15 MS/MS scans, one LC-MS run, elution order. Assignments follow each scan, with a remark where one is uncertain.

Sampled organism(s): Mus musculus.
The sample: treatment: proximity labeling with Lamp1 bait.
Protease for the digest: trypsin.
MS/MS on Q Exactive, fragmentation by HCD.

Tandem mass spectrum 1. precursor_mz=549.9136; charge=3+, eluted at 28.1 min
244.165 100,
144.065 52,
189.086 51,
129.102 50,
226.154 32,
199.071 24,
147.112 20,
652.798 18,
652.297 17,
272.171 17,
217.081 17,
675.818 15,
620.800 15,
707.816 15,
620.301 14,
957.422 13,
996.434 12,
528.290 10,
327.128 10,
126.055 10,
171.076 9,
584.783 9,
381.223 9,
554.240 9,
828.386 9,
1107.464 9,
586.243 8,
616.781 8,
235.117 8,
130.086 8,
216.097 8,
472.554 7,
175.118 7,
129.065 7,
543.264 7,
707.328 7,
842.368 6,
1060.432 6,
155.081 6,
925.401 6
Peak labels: y1 +K 147.112 | y2 +P 244.165 | y3 +H 381.223 | y4 +F 528.290 | y6 +M(diox)H 828.386 | y7 +E 957.422 | y8++ +K 543.264 | y9++ +M(ox) 616.781 | y10++ +A 652.297 | b2 +DT 217.081 | y1-H2O 129.102 | y1-NH3 130.086 | y2-H2O 226.154 | y9-CH4SO++ 584.783 | y10-CH4SO++ 620.301 | y11-H2O++ 707.328 | y11-NH3++ 707.816 | b2-H2O 199.071 | b3-H2O 327.128 | a2 189.086 | HP internal 235.117 | y10-CH4SO++ iso1 620.800 | y10++ iso1 652.798
Call: DTQAM(ox)KEM(diox)HFHPK
Estimated probability: 85%
Error: +0.5 ppm
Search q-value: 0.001

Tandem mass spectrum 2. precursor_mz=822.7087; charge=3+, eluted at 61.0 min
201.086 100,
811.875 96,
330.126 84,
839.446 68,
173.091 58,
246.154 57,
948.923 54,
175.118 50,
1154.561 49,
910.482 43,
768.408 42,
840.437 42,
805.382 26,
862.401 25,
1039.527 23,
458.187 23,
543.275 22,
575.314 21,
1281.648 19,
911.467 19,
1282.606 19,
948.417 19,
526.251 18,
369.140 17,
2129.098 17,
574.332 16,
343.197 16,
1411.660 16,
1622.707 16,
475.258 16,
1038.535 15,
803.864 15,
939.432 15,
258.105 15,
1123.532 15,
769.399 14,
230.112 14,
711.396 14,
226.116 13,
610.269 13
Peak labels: y1 +R 175.118 | y2 +A 246.154 | y4 +TQ 475.258 | y5 +V 574.332 | y6 +H 711.396 | y7 +G 768.408 | y8 +A 839.446 | y9 +A 910.482 | y10 +Q 1038.535 | y12 +ED 1282.606 | y13 +Q(deam) 1411.660 | y15++ +PN 811.875 | y16++ +T 862.401 | y18++ +GD 948.417 | b2 +AE 201.086 | b3 +E 330.126 | b5 +AG 458.187 | y18-H2O++ 939.432 | b7-H2O 610.269 | a2 173.091 | TQ internal 230.112 | EAG internal 258.105
Call: AEEAGIGDTPNQ(deam)EDQAAGHVTQAR
Estimated probability: 40%
Other candidates: AEEAGIGDTPNQEDQ(deam)AAGHVTQAR [35%]; AEEAGIGDTPN(deam)QEDQAAGHVTQAR [20%]
Same sequence; the site is what is uncertain.

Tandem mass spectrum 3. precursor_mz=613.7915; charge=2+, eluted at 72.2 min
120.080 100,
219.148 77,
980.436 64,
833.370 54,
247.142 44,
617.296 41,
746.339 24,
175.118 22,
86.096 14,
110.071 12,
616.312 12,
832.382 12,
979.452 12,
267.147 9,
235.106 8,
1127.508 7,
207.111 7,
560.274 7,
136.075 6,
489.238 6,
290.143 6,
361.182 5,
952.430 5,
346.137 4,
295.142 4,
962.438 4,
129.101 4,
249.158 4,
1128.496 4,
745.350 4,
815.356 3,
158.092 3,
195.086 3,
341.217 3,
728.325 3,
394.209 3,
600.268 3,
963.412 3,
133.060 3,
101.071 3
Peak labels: y1 +R 175.118 | y2 +N(deam) 290.143 | y3 +A 361.182 | y4 +Q 489.238 | y5 +A 560.274 | y6 +G 617.296 | y7 +E 746.339 | y8 +S 833.370 | y9 +F 980.436 | y10 +F 1127.508 | b2 +VF 247.142 | b3 +F 394.209 | y1-NH3 158.092 | y6-NH3 600.268 | y7-H2O 728.325 | y8-H2O 815.356 | y9-NH3 963.412 | a2 219.148 | FS-CO internal 207.111 | FS internal 235.106 | FF-CO internal 267.147 | FF internal 295.142 | imm Q 101.071 | imm F 120.080
Call: VFFSEGAQAN(deam)R
Estimated probability: 99%
Error: -3.5 ppm
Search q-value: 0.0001
Organism: Mus musculus

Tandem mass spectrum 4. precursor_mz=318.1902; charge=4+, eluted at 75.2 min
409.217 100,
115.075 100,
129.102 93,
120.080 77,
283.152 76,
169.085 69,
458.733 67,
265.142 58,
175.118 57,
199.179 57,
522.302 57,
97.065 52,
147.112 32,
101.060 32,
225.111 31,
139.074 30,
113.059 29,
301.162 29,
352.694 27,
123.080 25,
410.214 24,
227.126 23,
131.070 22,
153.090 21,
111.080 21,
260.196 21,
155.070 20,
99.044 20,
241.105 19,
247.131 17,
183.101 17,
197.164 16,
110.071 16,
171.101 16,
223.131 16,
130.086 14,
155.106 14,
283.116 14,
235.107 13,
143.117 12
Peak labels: y1 +K 147.112 | y2 +L 260.196 | y9++ 522.302 | y1-H2O 129.102 | y1-NH3 130.086
Call: KPC(cam)SPKTLPLK at M+1
Estimated probability: 35%

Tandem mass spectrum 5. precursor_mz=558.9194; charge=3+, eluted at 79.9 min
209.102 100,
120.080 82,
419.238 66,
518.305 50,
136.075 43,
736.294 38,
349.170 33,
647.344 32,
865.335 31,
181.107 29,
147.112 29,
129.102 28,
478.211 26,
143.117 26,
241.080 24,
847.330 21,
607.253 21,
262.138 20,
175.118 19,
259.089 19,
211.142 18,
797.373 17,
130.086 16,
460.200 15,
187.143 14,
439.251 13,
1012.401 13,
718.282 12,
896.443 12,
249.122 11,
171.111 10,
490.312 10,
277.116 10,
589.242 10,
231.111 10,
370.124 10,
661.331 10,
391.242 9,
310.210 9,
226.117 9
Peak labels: no assignments
Call: not identified

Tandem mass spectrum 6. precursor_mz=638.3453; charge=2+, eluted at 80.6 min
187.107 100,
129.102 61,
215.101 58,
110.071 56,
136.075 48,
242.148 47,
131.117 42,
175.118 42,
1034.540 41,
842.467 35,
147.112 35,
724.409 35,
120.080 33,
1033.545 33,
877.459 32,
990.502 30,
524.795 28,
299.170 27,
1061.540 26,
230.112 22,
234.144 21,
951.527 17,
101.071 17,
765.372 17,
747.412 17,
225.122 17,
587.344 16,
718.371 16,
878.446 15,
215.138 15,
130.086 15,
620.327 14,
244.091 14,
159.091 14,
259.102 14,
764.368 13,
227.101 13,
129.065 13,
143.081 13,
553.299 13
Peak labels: y1 +K 147.112 | y2 +S 234.144 | y7 765.372 | y8 +L 878.446 | y10 +GV 1034.540 | b2 +LQ 242.148 | b3 +G 299.170 | y1-H2O 129.102 | y1-NH3 130.086 | b2-NH3 225.122 | imm Q 101.071
Call: LQGVLDSTLN(deam)SK
Estimated probability: 80%

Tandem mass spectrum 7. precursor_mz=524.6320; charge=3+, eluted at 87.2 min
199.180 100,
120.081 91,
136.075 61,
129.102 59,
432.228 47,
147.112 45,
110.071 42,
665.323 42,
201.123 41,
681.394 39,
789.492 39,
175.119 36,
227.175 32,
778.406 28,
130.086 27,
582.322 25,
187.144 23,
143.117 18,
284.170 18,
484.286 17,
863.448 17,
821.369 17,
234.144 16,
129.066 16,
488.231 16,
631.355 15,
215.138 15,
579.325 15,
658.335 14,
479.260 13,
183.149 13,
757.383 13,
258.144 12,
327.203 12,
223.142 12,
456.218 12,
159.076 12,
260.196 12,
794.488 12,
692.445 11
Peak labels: y1 +K 147.112 | y5 479.260 | y7 +GE 665.323 | y8 +I 778.406 | b5 582.322 | b6 +V 681.394 | y1-H2O 129.102 | y1-NH3 130.086 | NVL internal 327.203 | imm F 120.081
Call: VPK(me)ENVLIGEGAGFK
Estimated probability: 30%
Other candidates: VPKE(me)NVLIGEGAGFK [5%]
Same sequence; the site is what is uncertain.

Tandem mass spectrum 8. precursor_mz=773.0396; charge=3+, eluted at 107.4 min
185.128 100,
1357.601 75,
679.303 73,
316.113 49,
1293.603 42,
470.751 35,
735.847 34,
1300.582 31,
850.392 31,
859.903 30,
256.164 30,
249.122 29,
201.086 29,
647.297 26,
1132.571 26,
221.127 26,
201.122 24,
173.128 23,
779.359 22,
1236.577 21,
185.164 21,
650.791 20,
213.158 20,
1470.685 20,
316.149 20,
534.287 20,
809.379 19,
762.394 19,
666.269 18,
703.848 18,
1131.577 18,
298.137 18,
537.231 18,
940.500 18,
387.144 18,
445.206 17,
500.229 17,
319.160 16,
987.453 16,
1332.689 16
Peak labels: y3 +GDK 319.160 | y5 +AM(ox) 537.231 | y6 +Q(deam) 666.269 | y7 +I 779.359 | y8 +A 850.392 | y9 +H 987.453 | y12 +PDT 1300.582 | y12++ 650.791 | y13 +G 1357.601 | y13++ 679.303 | y14 +I 1470.685 | y14++ 735.847 | y15++ +F 809.379 | y16++ +T 859.903 | b2 +LA 185.128 | b3 +A 256.164 | b5 +ED 500.229 | y12-CH4SO 1236.577 | y13-CH4SO 1293.603 | y14-CH4SO++ 703.848 | VT-CO internal 173.128 | AE internal 201.086 | VT internal 201.122 | TF-CO internal 221.127 | TF internal 249.122 | DVT-H2O internal 298.137 | AED internal 316.113 | DVT internal 316.149
Call: LAAEDVTFIGPDTHAIQ(deam)AM(ox)GDK
Estimated probability: 99%
Error: +1.1 ppm
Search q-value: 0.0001
Organism: Mus musculus

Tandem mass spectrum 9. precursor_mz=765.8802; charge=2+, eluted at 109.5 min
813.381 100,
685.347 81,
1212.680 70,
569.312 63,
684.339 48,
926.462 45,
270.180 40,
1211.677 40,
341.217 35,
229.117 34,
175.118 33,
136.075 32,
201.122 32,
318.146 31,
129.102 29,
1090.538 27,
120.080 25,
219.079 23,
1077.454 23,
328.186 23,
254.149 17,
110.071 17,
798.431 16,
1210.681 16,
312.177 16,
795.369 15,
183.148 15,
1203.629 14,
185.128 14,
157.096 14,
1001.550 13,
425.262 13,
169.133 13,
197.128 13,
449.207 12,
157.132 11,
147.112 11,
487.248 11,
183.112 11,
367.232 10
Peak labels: y1 +R 175.118 | y2 +H 312.177 | y3 +I 425.262 | y5 +GS 569.312 | y6 +D 684.339 | y7 +E 813.381 | y8 +I 926.462 | y9 +C(triox) 1077.454 | b2 +GV 157.096 | b3 +I 270.180 | b4 +A 341.217 | y7-H2O 795.369 | a2 129.102 | IA-CO internal 157.132 | SI-H2O internal 183.112 | IA internal 185.128 | SI internal 201.122 | IALC(triox) internal 449.207 | imm H 110.071
Call: GVIALC(triox)IEDGSIHR
Estimated probability: 90%
Error: -3.2 ppm
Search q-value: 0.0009
Organism: Mus musculus

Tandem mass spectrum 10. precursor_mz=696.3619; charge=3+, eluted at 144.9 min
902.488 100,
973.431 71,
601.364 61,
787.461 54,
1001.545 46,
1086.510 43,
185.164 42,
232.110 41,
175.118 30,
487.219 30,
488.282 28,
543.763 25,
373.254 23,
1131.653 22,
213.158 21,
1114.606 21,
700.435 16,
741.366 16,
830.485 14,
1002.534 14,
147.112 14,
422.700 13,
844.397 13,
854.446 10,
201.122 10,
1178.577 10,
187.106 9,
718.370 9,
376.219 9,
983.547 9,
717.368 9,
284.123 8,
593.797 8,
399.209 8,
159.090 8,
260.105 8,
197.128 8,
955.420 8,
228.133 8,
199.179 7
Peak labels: no assignments
Call: unknown

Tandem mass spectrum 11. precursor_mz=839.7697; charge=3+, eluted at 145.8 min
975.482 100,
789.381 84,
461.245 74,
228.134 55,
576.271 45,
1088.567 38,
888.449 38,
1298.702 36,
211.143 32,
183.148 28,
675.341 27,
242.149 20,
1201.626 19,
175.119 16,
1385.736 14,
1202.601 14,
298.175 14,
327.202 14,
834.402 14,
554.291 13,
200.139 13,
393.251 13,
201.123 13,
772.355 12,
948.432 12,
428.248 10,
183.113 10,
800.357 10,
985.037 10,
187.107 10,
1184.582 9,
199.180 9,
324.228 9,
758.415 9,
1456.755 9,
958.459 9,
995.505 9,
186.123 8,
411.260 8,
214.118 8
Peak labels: y1 +R 175.119 | y4 +GTQ 461.245 | y5 +D 576.271 | y6 +V 675.341 | y7 +N 789.381 | y8 +V 888.449 | y9 +S 975.482 | y10 +L 1088.567 | y12 +PL 1298.702 | y13 +S 1385.736 | y22++ 1202.601 | b2 +LN 228.134 | b3 +V 327.202 | b4 +T 428.248 | b7 +STW(diox) 834.402 | b8 +N 948.432 | y7-NH3 772.355 | y9-NH3 958.459 | a2 200.139 | VT-H2O internal 183.113 | PL-CO internal 183.148 | NV-CO internal 186.123 | SV internal 187.107 | VT internal 201.123 | PL internal 211.143 | NV internal 214.118 | SPL internal 298.175 | PLL internal 324.228 | SPLL internal 411.260
Call: LNVTSTW(diox)NLASPLLSVNVDGTQR
Estimated probability: 85%
Error: +0.1 ppm
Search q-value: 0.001
Organism: Mus musculus

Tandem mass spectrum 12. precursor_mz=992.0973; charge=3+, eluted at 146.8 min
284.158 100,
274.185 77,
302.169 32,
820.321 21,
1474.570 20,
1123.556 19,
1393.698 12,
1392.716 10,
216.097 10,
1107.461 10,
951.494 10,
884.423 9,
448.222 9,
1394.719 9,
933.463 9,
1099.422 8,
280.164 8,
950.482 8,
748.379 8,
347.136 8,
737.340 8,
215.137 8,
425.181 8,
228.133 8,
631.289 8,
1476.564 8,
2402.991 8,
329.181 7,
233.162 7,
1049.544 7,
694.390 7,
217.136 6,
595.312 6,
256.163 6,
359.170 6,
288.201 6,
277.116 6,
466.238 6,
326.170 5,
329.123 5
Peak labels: y2 +VR 274.185 | y3 +C(triox) 425.181 | y6 +HEE 820.321 | y12 1474.570 | y18++ 1107.461 | b3 +STL 302.169 | b10 1123.556 | b3-H2O 284.158 | TL internal 215.137 | NT internal 216.097 | FE internal 277.116 | MNT-H2O internal 329.123 | NTL internal 329.181 | MNT internal 347.136 | LMN internal 359.170
Call: STLMNTLFNTTFETEEASHHEEC(triox)VR
Estimated probability: 40%

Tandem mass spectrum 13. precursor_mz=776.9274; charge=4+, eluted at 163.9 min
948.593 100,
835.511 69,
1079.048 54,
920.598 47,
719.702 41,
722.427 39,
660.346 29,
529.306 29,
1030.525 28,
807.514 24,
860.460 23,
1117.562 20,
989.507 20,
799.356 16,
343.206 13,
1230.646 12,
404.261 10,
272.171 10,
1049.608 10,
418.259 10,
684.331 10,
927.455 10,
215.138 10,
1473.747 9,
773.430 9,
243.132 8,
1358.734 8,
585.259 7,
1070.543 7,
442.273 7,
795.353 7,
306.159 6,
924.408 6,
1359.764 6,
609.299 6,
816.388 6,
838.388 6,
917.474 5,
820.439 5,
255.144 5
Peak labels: y2 +PR 272.171 | y3 +A 343.206 | y4 +V 442.273 | y5 +S 529.306 | y6 +M 660.346 | y7 +L 773.430 | y8 +S 860.460 | y9 +E 989.507 | y10 +Q 1117.562 | y11 +L 1230.646 | y12 +K 1358.734 | y16++ 917.474 | y18++ +PE 1030.525 | y19++ +P 1079.048 | y19+++ 719.702 | b7 722.427 | b8 +I 835.511 | b8++ 418.259 | b9 +L 948.593 | y2-NH3 255.144 | y19-NH3++ 1070.543 | a8 807.514 | a9 920.598 | PPENFV internal 684.331
Call: INRPALGILPPENFVDKLQESLMSVAPR
Estimated probability: 99%
Error: -1.5 ppm
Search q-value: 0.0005
Organism: Mus musculus
Cleavage: one end was not made by the enzyme

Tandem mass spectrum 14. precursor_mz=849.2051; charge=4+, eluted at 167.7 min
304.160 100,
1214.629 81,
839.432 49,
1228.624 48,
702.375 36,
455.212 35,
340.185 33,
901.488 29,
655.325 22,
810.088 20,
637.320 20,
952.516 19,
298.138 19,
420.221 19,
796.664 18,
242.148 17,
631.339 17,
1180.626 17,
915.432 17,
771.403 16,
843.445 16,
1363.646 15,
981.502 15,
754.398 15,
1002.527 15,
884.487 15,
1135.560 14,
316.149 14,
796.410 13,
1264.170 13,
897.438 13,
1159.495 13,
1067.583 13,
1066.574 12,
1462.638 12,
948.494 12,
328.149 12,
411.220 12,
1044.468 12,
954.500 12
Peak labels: y2 +ER 304.160 | y5 +VID 631.339 | y6 +A 702.375 | y7 +H 839.432 | y7++ 420.221 | y8 +I 952.516 | y10 +DI 1180.626 | y21++ 1214.629 | y21+++ 810.088 | y22++ +V 1264.170 | y7-H2O++ 411.220 | DTV-H2O internal 298.138 | DTV internal 316.149 | PEL internal 340.185 | PELD internal 455.212 | PELDTV internal 655.325
Call: LVPELDTVVPLESSK(me)AYNMLDIIHAVIDER
Estimated probability: 30%
Other candidates: LVPELDTVVPLE(me)SSKAYNMLDIIHAVIDER [5%]
Same sequence; the site is what is uncertain.

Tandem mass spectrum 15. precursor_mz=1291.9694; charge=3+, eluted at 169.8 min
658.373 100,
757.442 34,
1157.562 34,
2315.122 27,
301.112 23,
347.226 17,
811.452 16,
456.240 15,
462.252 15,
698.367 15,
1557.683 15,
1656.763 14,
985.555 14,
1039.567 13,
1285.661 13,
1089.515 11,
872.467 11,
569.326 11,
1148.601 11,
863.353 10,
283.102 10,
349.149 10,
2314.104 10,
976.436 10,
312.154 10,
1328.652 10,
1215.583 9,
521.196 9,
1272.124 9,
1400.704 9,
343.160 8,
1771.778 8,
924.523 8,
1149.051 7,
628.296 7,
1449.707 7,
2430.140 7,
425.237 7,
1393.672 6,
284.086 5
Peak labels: y3 +LSK 347.226 | y4 +D 462.252 | y6 +PV 658.373 | y7 +V 757.442 | y8 +D 872.467 | y9 +L 985.555 | y10 +Y 1148.601 | y11 +H 1285.661 | y12 +D 1400.704 | y20 2315.122 | y21 +D 2430.140 | y21++ 1215.583 | y22++ +L 1272.124 | y23++ +L 1328.652 | y25++ +LE 1449.707 | b3 +GYQ 349.149 | b5 +GD 521.196 | b9 863.353 | b10 +L 976.436 | b11 +L 1089.515 | y20-H2O++ 1149.051 | QGD internal 301.112 | DVP internal 312.154 | PSSA internal 343.160 | LDVP internal 425.237 | PSSAL internal 456.240 | PSSALL internal 569.326
Call: GYQGDPSSALLELLDPEQN(deam)ANFLDHYLDVPVDLSK
Estimated probability: 30%
Other candidates: GYQGDPSSALLELLDPEQNAN(deam)FLDHYLDVPVDLSK [30%]; GYQGDPSSALLELLDPEQ(deam)NANFLDHYLDVPVDLSK [15%]
Same sequence; the site is what is uncertain.